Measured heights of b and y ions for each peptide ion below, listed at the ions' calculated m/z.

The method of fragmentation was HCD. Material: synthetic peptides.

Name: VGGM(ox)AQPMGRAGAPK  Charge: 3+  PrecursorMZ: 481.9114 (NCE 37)
884.477 10000 "y9"
442.742 3101 "y9 2+"
244.166 2200 "y2"
157.097 1100 "b2"
656.384 900 "y7"
787.424 900 "y8"
214.119 800 "b3"
1012.536 700 "y10"
1083.573 700 "y11"
147.113 400 "y1"
542.290 400 "y11 2+"
672.829 400 "y14 2+"
361.154 300 "b4"
372.224 100 "y4"

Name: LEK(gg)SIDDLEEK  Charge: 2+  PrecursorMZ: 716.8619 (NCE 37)
948.452 10000 "y8"
748.336 5400 "y6"
276.155 4900 "y2"
518.282 4299 "y4"
485.272 4099 "b3"
633.309 3899 "y5"
861.420 3899 "y7"
147.113 3101 "y1"
243.134 2800 "b2"
405.198 2800 "y3"
1190.590 1600 "y9"
915.442 900 "b7"
595.799 700 "y9 2+"
572.304 600 "b4"
1319.633 300 "y10"
660.320 100 "y10 2+"
685.388 100 "b5"
1028.526 100 "b8"

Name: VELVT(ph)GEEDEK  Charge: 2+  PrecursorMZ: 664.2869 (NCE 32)
229.118 10000 "b2"
342.202 4199 "b3"
706.289 3401 "y6"
276.155 1700 "y2"
887.303 1600 "y7"
1099.455 1500 "y9"
147.113 1400 "y1"
520.225 1100 "y4"
986.371 1000 "y8"
391.182 900 "y3"
649.268 600 "y5"
550.231 500 "y9 2+"
1228.498 400 "y10"

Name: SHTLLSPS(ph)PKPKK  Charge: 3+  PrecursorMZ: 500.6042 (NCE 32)
225.098 10000 "b2"
147.113 4700 "y1"
638.357 3000 "y11 2+"
372.261 2200 "y3"
299.208 2000 "y5 2+"
326.146 1899 "b3"
552.314 1700 "b5"
597.408 1600 "y5"
639.346 1100 "b6"
275.208 1000 "y2"
861.459 1000 "y7"
948.491 800 "y8"
431.233 700 "y7 2+"
439.230 600 "b4"

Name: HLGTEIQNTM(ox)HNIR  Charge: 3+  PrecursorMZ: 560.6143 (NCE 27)
715.346 10000 "y12 2+"
251.150 6299 "b2"
771.888 4199 "y13 2+"
538.262 2800 "b5"
651.346 1899 "b6"
901.431 1899 "y7"
686.340 1300 "y5"
787.388 1100 "y6"
571.790 1000 "y9 2+"
779.405 1000 "b7"
175.119 900 "y1"
402.246 800 "y3"
1029.489 800 "y8"
394.198 700 "y6 2+"
451.219 700 "y7 2+"
497.751 700 "b9 2+"
515.248 600 "y8 2+"
686.836 600 "y11 2+"
270.156 400 "y4 2+"
288.203 400 "y2"
326.177 400 "b6 2+"
753.362 400 "b13 2+"
893.448 400 "b8"
343.674 300 "y5 2+"
636.312 300 "y10 2+"
696.820 300 "b12 2+"
308.172 200 "b3"
390.206 200 "b7 2+"
409.219 200 "b4"
639.798 200 "b11 2+"
994.495 200 "b9"
1141.531 200 "b10"

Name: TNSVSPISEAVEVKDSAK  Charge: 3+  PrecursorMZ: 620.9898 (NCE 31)
686.870 10000 "y13 2+"
730.386 9546 "y14 2+"
216.098 8521 "b2"
1162.595 5796 "y11"
147.113 4204 "y1"
776.415 3296 "y7"
946.520 3296 "y9"
875.483 3181 "y8"
303.130 3069 "b3"
548.304 2842 "y5"
823.436 2500 "y16 2+"
647.372 2159 "y6"
581.801 1932 "y11 2+"
305.182 1818 "y3"
1075.563 1818 "y10"
420.209 1591 "y4"
638.343 1364 "y12 2+"
779.920 1250 "y15 2+"
721.380 1136 "b14 2+"
1275.679 1136 "y12"
218.150 909 "y2"
1372.732 909 "y13"
402.198 795 "b4"
473.764 568 "y9 2+"
586.283 568 "b6"
786.399 454 "b8"
489.230 341 "b5"
538.285 341 "y10 2+"
822.410 341 "b16 2+"
1459.764 341 "y14"
324.190 227 "y6 2+"
388.711 227 "y7 2+"
438.245 227 "y8 2+"
699.367 227 "b7"

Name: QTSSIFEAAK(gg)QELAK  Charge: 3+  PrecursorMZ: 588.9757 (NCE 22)
624.833 10000 "y10 2+"
768.407 5000 "y13 2+"
588.335 4399 "y5"
681.375 3000 "y11 2+"
486.777 2400 "y8 2+"
724.891 2200 "y12 2+"
451.259 2000 "y7 2+"
551.299 1899 "y9 2+"
415.740 1500 "y6 2+"
830.473 1300 "y6"
901.510 1000 "y7"
818.931 900 "y14 2+"
972.547 900 "y8"
147.113 800 "y1"
218.150 800 "y2"
230.114 800 "b2"
460.277 700 "y4"
331.234 400 "y3"
793.373 400 "b7"
809.907 300 "b14 2+"
864.410 300 "b8"
1101.590 300 "y9"
517.262 200 "b5"
664.330 200 "b6"
935.447 200 "b9"

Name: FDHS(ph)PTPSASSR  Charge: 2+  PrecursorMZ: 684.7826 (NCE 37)
802.405 10000 "y8"
604.305 4299 "y6"
400.162 1600 "b3"
175.119 1400 "y1"
553.735 1100 "y10 2+"
705.353 900 "y7"
262.151 300 "y2"
349.183 300 "y3"
420.220 300 "y4"
969.404 300 "y9"
302.656 200 "y6 2+"
507.252 200 "y5"

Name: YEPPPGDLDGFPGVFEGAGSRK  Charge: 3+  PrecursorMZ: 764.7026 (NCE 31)
552.793 10000 "y11 2+"
951.971 8935 "y19 2+"
903.444 8296 "y18 2+"
851.437 7662 "y8"
1000.497 7662 "y20 2+"
575.326 7236 "y6"
704.369 5532 "y7"
1104.580 4894 "y11"
293.113 4468 "b2"
426.222 3831 "y8 2+"
1007.527 2127 "y10"
447.267 1703 "y4"
518.305 1490 "y5"
147.113 1277 "y1"
288.167 1064 "y6 2+"
654.838 1064 "y13 2+"
768.894 1064 "y15 2+"
1308.670 1064 "y13"
352.688 851 "y7 2+"
950.505 851 "y9"
475.756 638 "y9 2+"
854.918 638 "y17 2+"
869.404 638 "b8"
390.166 426 "b3"
504.267 426 "y10 2+"
712.352 426 "y14 2+"

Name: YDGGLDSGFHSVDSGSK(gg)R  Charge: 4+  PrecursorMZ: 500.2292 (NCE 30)
746.842 10000 "y13 2+"
689.329 4500 "y12 2+"
279.098 2800 "b2"
543.768 2700 "y9 2+"
648.342 2300 "y5"
763.369 2300 "y6"
561.310 2100 "y4"
645.813 2100 "y11 2+"
504.289 1899 "y3"
803.384 1899 "y14 2+"
949.470 1899 "y8"
175.119 1200 "y1"
831.895 1100 "y15 2+"
617.302 900 "y10 2+"
862.438 900 "y7"
417.257 700 "y2"
252.648 500 "y3 2+"
393.140 500 "b4"
281.159 400 "y4 2+"
324.675 400 "y5 2+"
1086.529 400 "y9"
336.119 300 "b3"

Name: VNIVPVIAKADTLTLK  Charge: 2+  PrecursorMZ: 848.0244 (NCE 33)
214.119 10000 "b2"
327.203 7402 "b3"
1269.778 6602 "y12"
635.392 2500 "y12 2+"
960.572 1500 "y9"
1073.656 1000 "y10"
761.440 900 "y7"
889.535 800 "y8"
147.113 700 "y1"
575.376 700 "y5"
537.332 500 "y10 2+"
684.927 500 "y13 2+"
426.271 400 "b4"
690.403 400 "y6"
1368.846 400 "y13"
260.197 300 "y2"
361.245 300 "y3"
1172.725 300 "y11"
586.866 200 "y11 2+"
523.324 100 "b5"

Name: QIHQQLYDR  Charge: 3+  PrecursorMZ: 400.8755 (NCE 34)
453.209 10000 "y3"
175.119 6602 "y1"
290.146 3601 "y2"
566.293 2700 "y4"
507.267 2300 "b4"
379.209 1600 "b3"
822.410 900 "y6"
694.352 800 "y5"
480.238 600 "y7 2+"
254.137 400 "b4 2+"
227.108 200 "y3 2+"
635.326 200 "b5"
242.150 100 "b2"

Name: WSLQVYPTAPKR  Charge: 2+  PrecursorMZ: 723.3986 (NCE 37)
669.404 10000 "y6"
832.468 8301 "y7"
931.536 5298 "y8"
175.119 3401 "y1"
1059.595 2800 "y9"
274.119 2100 "b2"
400.267 1500 "y3"
1259.711 1200 "y11"
1172.679 1100 "y10"
572.352 800 "y5"
335.206 700 "y6 2+"
387.203 700 "b3"
471.304 700 "y4"
515.261 600 "b4"
614.330 300 "b5"

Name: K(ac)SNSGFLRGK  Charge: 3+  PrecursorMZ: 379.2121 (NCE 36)
473.319 10000 "y4"
764.441 9399 "y7"
677.409 8999 "y6"
620.388 5801 "y5"
360.235 3201 "y3"
258.145 2100 "b2"
204.134 1899 "y2"
372.188 1600 "b3"
382.724 1400 "y7 2+"
310.698 1300 "y5 2+"
339.208 1100 "y6 2+"
147.113 900 "y1"
459.220 600 "b4"
237.163 300 "y4 2+"
878.484 200 "y8"